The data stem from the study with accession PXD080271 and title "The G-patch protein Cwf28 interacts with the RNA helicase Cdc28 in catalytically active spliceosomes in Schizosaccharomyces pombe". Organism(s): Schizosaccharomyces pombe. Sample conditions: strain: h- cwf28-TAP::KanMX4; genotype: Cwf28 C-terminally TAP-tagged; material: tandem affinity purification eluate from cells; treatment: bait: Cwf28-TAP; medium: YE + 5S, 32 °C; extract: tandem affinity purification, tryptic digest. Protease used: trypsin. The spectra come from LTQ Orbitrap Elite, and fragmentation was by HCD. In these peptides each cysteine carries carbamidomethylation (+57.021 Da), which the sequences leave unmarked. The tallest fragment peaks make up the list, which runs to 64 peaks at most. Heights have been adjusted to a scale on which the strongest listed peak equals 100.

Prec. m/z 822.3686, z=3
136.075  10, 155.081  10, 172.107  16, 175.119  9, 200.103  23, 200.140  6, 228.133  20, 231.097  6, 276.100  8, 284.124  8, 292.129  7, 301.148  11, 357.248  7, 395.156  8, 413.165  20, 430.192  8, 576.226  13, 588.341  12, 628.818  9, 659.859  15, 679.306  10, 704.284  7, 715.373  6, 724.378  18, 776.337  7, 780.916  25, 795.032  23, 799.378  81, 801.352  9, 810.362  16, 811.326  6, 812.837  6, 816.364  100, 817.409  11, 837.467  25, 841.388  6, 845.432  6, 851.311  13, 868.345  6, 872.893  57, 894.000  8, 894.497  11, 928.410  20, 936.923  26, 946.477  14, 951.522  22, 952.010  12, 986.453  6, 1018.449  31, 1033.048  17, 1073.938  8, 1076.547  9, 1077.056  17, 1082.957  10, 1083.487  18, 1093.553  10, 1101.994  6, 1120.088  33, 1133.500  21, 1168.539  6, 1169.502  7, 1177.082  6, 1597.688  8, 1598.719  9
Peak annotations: y1 at 175.119 | y5 at 588.341 | y7 at 845.432 | y8 at 946.477 | y9 at 1093.553 | y10²⁺ at 628.818 | y13²⁺ at 799.378 | y14²⁺ at 872.893 | y15²⁺ at 936.923 | y16²⁺ at 1018.449 | y17²⁺ at 1082.957 | y18²⁺ at 1133.500 | b2 at 200.103 | b3 at 301.148 | b4 at 430.192 | b7 at 868.345 | y9-NH3 at 1076.547 | y15-NH3²⁺ at 928.410 | y16-CH4SO²⁺ at 986.453 | b3-NH3 at 284.124 | b4-NH3 at 413.165 | b5-NH3 at 576.226 | b6-NH3 at 704.284 | b7-NH3 at 851.311 | a2 at 172.107 | precursor-H2O³⁺ at 816.364 | int(TE) at 231.097 | int(QM[+15.9949]) at 276.100 | int(YQ) at 292.129 | Imm-Y at 136.075
Putative peptide: QATEYQM[+15.9949]PEDYFTEQGKLDR (99%)
PTMs: oxidation on M7
Elemental formula: C106H157N27O39S
Calculated monoisotopic mass: 2464.0853 Da
Mass error: -0.5 ppm
Intensity explained: 58%
Bond coverage: 12 of 19
Taxon: Schizosaccharomyces pombe